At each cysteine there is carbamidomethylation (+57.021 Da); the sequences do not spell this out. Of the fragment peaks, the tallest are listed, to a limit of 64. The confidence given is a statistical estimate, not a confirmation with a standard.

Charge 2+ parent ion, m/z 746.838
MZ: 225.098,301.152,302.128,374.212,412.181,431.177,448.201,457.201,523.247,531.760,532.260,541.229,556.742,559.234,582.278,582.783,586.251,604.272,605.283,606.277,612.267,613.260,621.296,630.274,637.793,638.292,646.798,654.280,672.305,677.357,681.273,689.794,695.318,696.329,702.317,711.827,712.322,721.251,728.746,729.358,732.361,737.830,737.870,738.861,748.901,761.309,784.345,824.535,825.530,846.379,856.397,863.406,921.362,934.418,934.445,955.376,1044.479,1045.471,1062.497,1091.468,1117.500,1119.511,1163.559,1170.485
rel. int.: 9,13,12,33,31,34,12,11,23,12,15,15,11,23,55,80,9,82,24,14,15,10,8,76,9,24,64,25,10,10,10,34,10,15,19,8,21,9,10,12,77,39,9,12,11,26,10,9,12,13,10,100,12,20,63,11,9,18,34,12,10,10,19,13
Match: AEETQAMKDDAQR (0.99)
Mods: none
Calculated mass: 1491.6624 Da
Intensity explained: 62%
Measured neutral mass: 1491.661 Da
Order not fixed by the main ion series: A1-E2, A11-R13
Assignments: internal TQA at 301.152, y3 at 374.212, b4 at 431.177, y9-NH3^2 at 523.247, y9^2 at 531.760, y9^2 iso1 at 532.260, b5-H2O at 541.229, b5 at 559.234, y10^2 at 582.278, y5-H2O at 586.251, y5 at 604.272, b6-H2O at 612.267, b6 at 630.274, y11-H2O^2 at 637.793, y11-NH3^2 at 638.292, y11^2 at 646.798, y12-H2O^2 at 702.317, y6 at 732.361, parent-H2O^2 at 737.830, b7 at 761.309, y7-NH3 at 846.379, y7 at 863.406, y8 at 934.445, y9-H2O at 1044.479, y9-NH3 at 1045.471, y9 at 1062.497, y10 at 1163.559

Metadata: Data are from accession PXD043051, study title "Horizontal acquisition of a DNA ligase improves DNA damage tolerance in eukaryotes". Organism of origin: Adineta vaga. Recorded for this sample: material: whole animal soluble protein extract. The protease used was trypsin. Acquisition instrument: timsTOF Pro.